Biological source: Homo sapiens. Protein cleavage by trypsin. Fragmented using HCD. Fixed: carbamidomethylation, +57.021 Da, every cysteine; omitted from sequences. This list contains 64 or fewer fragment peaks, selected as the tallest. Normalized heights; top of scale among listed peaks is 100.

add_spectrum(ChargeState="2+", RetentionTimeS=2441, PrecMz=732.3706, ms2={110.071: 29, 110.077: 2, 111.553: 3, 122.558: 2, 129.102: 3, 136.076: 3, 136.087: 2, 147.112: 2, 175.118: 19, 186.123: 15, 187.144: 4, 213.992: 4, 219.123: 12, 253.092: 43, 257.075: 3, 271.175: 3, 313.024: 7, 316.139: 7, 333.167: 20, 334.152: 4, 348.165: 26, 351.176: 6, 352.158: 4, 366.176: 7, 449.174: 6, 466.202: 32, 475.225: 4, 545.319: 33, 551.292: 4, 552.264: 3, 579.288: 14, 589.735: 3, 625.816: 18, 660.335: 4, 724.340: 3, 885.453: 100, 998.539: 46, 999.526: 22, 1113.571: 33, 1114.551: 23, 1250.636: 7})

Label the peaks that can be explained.
m/z 175.118: y1
m/z 545.319: y4
m/z 660.335: y5
m/z 885.453: y7
m/z 998.539: y8
m/z 1113.571: y9
m/z 1250.636: y10
m/z 625.816: y10^2
m/z 351.176: b3
m/z 466.202: b4
m/z 579.288: b5
m/z 271.175: y2-NH3
m/z 333.167: b3-H2O
m/z 334.152: b3-NH3
m/z 449.174: b4-NH3
m/z 186.123: a2
m/z 551.292: a5
m/z 253.092: int(HD)
m/z 352.158: int(VHD)
m/z 366.176: int(HDL)
m/z 110.071: Imm-H

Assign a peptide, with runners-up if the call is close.
NVHDLPQDAWLR (secure, 99%)

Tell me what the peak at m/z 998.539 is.
The m/z 998.539 peak is y8, meaning the last 8 residues (LPQDAWLR), charge 1+.

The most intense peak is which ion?
That's y7 at m/z 885.453, in other words the last 7 residues (PQDAWLR), charge 1+.

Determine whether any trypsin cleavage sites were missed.
The peptide contains none.